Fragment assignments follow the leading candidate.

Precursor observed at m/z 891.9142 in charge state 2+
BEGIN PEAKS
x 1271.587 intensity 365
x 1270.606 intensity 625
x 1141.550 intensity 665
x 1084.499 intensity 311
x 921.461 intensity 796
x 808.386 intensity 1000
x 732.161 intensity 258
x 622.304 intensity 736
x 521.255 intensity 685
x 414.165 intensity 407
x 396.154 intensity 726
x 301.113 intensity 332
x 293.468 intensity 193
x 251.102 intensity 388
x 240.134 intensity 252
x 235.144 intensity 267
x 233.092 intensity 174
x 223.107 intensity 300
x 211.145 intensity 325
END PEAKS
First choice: unidentified

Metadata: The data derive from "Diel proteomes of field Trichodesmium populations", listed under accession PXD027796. Sample details: organism: Trichodesmium; material: colonies of mixed morphology; setting: open ocean surface, subtropical Atlantic; extract: SDS protein extract, tryptic digest. Protein digestion was performed with trypsin. Analysis was carried out on Q Exactive HF.